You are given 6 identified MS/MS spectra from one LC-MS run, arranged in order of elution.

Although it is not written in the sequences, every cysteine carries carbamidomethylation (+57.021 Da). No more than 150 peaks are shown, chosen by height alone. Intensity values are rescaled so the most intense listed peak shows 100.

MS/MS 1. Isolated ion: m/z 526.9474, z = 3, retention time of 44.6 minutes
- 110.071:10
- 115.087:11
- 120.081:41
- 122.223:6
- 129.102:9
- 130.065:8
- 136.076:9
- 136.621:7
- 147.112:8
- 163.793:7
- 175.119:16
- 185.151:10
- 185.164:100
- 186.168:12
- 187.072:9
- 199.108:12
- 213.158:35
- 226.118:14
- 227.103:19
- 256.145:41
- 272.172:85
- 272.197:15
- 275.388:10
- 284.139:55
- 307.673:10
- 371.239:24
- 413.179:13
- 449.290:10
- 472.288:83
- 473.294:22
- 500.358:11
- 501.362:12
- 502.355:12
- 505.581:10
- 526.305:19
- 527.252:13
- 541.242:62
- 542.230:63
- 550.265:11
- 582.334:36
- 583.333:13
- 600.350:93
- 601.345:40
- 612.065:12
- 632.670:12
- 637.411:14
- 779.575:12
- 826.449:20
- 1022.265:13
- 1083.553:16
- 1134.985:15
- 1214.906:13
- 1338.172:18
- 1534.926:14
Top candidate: VLPWEQPQ[+0.9840]QTVPR - 95%
Modifications: deamidation on Q8; Precursor neutral mass: 1577.820 Da
Matched peaks:
175.119: y_1
185.164: a_2
186.168: a_2 isotope
199.108: PQ[+0.9840]-CO internal
213.158: b_2
226.118: QP internal
227.103: PQ[+0.9840] internal
256.145: PW-CO internal
272.172: y_2
284.139: PW internal
371.239: y_3
472.288: y_4
473.294: y_4 isotope
541.242: PWEQ internal
582.334: y_5-H2O
583.333: y_5-H2O isotope
600.350: y_5
826.449: y_7
1083.553: y_9

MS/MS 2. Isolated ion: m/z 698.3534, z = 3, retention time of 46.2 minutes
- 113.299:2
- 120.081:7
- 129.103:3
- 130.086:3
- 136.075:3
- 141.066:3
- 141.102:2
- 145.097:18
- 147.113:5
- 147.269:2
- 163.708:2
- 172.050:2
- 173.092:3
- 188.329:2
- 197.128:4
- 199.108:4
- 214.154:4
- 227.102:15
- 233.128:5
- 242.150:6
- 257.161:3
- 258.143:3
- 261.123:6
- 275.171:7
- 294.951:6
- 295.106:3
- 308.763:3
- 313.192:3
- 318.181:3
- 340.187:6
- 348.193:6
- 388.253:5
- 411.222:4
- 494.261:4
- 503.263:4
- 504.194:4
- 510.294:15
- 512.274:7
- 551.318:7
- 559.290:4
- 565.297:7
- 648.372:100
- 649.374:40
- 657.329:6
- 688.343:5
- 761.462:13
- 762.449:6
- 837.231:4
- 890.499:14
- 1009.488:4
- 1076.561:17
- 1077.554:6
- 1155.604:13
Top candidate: TAPEIAVM[+15.9949]STGEEIPYLQK - 99%
Modifications: oxidation on M8; Precursor neutral mass: 2092.038 Da
Matched peaks:
129.103: y_1-H2O
130.086: y_1-NH3
136.075: imm Y
145.097: a_2
147.113: y_1
173.092: b_2
199.108: PE-CO internal
227.102: PE internal
233.128: PY-CO internal
242.150: a_3
257.161: y_2-H2O
258.143: y_2-NH3
261.123: PY internal
275.171: y_2
340.187: PEI internal
388.253: y_3
411.222: APEI internal
494.261: b_5-H2O
510.294: PEIAV internal
512.274: b_5
551.318: y_4
565.297: b_6-H2O
648.372: y_5
649.374: y_5 isotope
657.329: PEIAVM[+15.9949] internal
761.462: y_6
890.499: y_7
1076.561: y_9

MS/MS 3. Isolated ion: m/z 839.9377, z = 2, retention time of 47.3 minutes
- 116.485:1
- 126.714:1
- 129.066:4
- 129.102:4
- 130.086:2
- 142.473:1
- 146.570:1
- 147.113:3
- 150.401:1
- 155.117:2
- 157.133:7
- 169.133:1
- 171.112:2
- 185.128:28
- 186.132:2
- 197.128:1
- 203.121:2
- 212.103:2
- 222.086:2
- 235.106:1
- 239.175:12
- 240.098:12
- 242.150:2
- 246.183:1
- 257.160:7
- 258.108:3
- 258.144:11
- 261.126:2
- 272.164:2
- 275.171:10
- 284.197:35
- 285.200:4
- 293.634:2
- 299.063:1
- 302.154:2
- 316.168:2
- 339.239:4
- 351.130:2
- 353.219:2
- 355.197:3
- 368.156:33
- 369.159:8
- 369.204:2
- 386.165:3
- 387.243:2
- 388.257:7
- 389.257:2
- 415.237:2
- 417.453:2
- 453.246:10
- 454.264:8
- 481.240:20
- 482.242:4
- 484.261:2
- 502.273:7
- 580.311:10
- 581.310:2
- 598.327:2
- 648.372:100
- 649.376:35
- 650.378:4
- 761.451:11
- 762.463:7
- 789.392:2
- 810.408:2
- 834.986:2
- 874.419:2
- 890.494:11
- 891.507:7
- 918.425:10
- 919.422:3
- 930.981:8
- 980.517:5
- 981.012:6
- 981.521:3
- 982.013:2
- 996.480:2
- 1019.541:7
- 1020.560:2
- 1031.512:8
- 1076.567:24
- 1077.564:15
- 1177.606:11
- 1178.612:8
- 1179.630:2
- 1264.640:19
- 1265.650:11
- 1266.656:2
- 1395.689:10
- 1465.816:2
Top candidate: IAVMSTGEEIPYLQK - 99%
Modifications: none; Precursor neutral mass: 1677.861 Da
Matched peaks:
129.102: y_1-H2O
130.086: y_1-NH3
147.113: y_1
157.133: a_2
171.112: AV internal
185.128: b_2
186.132: b_2 isotope
242.150: LQ internal
257.160: y_2-H2O
258.144: y_2-NH3
275.171: y_2
284.197: b_3
285.200: b_3 isotope
302.154: AVM internal
387.243: a_4
388.257: y_3
389.257: y_3 isotope
415.237: b_4
484.261: b_5-H2O
502.273: b_5
580.311: y_10-H2O^2
648.372: y_5
649.376: y_5 isotope
650.378: y_5 2nd isotope
761.451: y_6
789.392: b_8
890.494: y_7
918.425: b_9
919.422: b_9 isotope
1019.541: y_8
1031.512: b_10
1076.567: y_9
1077.564: y_9 isotope
1177.606: y_10
1178.612: y_10 isotope
1264.640: y_11
1265.650: y_11 isotope
1266.656: y_11 2nd isotope
1395.689: y_12

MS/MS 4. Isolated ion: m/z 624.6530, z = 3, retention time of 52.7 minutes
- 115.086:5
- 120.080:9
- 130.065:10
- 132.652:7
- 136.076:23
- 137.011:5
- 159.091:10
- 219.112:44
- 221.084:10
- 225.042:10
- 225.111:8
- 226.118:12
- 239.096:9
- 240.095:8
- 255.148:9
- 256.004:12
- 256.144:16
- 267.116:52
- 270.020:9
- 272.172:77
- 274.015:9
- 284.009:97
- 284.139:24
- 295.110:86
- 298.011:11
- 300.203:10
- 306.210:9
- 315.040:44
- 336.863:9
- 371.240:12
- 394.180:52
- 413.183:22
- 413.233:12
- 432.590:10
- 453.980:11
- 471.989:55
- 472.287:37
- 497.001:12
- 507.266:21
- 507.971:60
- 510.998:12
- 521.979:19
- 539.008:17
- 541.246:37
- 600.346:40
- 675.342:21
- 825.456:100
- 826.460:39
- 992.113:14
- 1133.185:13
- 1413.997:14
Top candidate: YMVLPWEQPQQTVPR - 99%
Modifications: none; Precursor neutral mass: 1870.937 Da
Matched peaks:
136.076: imm Y
159.091: imm W
226.118: QP internal
255.148: y_2-NH3
256.144: PW-CO internal
267.116: a_2
272.172: y_2
284.139: PW internal
295.110: b_2
371.240: y_3
394.180: b_3
413.183: PWE internal
413.233: y_7^2
472.287: y_4
507.266: b_4
600.346: y_5
825.456: y_7
826.460: y_7 isotope

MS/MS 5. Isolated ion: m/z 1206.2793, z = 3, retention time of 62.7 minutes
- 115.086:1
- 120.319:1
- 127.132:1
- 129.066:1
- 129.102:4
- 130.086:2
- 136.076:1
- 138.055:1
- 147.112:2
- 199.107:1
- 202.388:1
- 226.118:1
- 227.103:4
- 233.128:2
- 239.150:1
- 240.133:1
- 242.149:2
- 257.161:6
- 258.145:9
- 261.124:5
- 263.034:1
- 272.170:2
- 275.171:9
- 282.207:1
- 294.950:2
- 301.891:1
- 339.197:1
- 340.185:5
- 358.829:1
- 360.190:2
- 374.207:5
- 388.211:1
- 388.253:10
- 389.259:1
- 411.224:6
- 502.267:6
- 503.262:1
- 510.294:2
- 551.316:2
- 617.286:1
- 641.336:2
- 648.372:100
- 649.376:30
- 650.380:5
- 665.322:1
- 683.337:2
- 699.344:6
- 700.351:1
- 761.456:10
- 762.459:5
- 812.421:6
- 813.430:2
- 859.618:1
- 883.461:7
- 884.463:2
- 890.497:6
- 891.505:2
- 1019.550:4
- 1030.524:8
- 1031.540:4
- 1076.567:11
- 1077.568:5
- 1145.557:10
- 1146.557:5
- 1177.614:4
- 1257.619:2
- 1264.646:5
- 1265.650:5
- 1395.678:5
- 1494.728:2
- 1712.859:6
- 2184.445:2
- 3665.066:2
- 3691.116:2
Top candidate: ISGGQQQLAFDPQLGTAPEIAVMSTGEEIPYLQK - 99%
Modifications: none; Precursor neutral mass: 3615.816 Da
Matched peaks:
129.102: y_1-H2O
130.086: y_1-NH3
136.076: imm Y
147.112: y_1
199.107: PE-CO internal
226.118: PQ internal
227.103: PE internal
233.128: PY-CO internal
240.133: b_3-H2O
242.149: QL internal
257.161: y_2-H2O
258.145: b_3
261.124: PY internal
275.171: y_2
340.185: PEI internal
374.207: IPY internal
388.253: y_3
389.259: y_3 isotope
411.224: APEI internal
502.267: PYLQ internal
510.294: PEIAV internal
551.316: y_4
641.336: PEIAVM internal
648.372: y_5
649.376: y_5 isotope
650.380: y_5 2nd isotope
699.344: b_7
700.351: b_7 isotope
761.456: y_6
762.459: y_6 isotope
812.421: b_8
813.430: b_8 isotope
883.461: b_9
884.463: b_9 isotope
890.497: y_7
891.505: y_7 isotope
1019.550: y_8
1030.524: b_10
1076.567: y_9
1077.568: y_9 isotope
1145.557: b_11
1146.557: b_11 isotope
1177.614: y_10
1264.646: y_11
1265.650: y_11 isotope
1395.678: y_12
1494.728: y_13
1712.859: b_17

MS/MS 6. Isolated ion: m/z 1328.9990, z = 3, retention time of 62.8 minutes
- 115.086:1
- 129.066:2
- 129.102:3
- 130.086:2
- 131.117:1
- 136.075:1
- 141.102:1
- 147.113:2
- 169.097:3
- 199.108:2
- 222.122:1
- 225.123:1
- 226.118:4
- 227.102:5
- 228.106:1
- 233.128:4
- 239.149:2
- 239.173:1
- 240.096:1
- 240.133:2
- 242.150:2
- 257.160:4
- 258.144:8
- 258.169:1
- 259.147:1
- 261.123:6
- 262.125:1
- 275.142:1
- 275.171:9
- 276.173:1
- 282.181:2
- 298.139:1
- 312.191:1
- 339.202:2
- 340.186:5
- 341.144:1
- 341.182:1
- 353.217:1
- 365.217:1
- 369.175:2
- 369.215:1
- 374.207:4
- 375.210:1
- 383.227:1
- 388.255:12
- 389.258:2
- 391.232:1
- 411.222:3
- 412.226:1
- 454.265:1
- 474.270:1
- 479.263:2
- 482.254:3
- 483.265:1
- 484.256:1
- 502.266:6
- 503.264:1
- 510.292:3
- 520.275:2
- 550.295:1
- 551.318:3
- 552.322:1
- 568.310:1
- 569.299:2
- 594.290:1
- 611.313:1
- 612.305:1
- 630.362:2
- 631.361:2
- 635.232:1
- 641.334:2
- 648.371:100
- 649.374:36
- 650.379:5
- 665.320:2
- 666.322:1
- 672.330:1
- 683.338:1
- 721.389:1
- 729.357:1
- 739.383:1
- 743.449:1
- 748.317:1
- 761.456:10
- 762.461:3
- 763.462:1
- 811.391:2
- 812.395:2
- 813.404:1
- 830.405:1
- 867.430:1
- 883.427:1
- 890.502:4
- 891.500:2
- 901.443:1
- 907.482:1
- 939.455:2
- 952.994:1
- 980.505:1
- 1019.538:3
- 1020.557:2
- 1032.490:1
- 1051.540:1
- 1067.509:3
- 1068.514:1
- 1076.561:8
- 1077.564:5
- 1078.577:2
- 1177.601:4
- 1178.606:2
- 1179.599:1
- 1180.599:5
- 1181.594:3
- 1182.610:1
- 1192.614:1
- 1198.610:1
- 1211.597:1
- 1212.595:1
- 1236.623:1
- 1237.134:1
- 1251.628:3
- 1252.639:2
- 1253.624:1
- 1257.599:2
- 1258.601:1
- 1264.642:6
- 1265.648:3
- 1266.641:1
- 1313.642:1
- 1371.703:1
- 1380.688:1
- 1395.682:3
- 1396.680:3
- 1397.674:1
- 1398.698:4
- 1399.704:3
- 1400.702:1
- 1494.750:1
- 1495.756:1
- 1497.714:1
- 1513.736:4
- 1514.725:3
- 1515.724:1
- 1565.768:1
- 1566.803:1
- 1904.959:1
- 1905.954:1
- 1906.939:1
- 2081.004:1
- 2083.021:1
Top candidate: AEPAISGGQQQLAFDPQLGTAPEIAVMSTGEEIPYLQK - 99%
Modifications: none; Precursor neutral mass: 3983.975 Da
Matched peaks:
129.102: y_1-H2O
130.086: y_1-NH3
136.075: imm Y
141.102: PA-CO internal
147.113: y_1
169.097: PA internal
199.108: EP-CO internal
226.118: PQ internal
227.102: EP internal
228.106: EP internal isotope
233.128: PY-CO internal
242.150: QL internal
257.160: y_2-H2O
258.144: y_2-NH3
259.147: y_2-NH3 isotope
261.123: PY internal
262.125: PY internal isotope
275.171: y_2
276.173: y_2 isotope
282.181: PAI internal
298.139: b_3
339.202: PQL internal
340.186: PEI internal
341.144: DPQ internal
341.182: a_4
369.175: b_4
369.215: PAIS internal
374.207: IPY internal
375.210: IPY internal isotope
388.255: y_3
389.258: y_3 isotope
411.222: EPAI internal
412.226: EPAI internal isotope
502.266: PYLQ internal
510.292: PEIAV internal
551.318: y_4
552.322: y_4 isotope
568.310: PQLGTA internal
641.334: PEIAVM internal
648.371: y_5
649.374: y_5 isotope
650.379: y_5 2nd isotope
665.320: b_8-H2O
666.322: b_8-H2O isotope
683.338: b_8
761.456: y_6
762.461: y_6 isotope
763.462: y_6 2nd isotope
811.391: b_9
812.395: b_9 isotope
813.404: b_9 2nd isotope
890.502: y_7
891.500: y_7 isotope
939.455: b_10
952.994: y_17^2
1019.538: y_8
1067.509: b_11
1068.514: b_11 isotope
1076.561: y_9
1077.564: y_9 isotope
1078.577: y_9 2nd isotope
1177.601: y_10
1178.606: y_10 isotope
1179.599: y_10 2nd isotope
1180.599: b_12
1181.594: b_12 isotope
1251.628: b_13
1252.639: b_13 isotope
1264.642: y_11
1265.648: y_11 isotope
1266.641: y_11 2nd isotope
1380.688: b_14-H2O
1395.682: y_12
1396.680: y_12 isotope
1397.674: y_12 2nd isotope
1398.698: b_14
1399.704: b_14 isotope
1400.702: b_14 2nd isotope
1494.750: y_13
1495.756: y_13 isotope
1513.736: b_15
1904.959: y_17
1905.954: y_17 isotope

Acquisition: Material from Homo sapiens was analysed. Method used for fragmentation: HCD.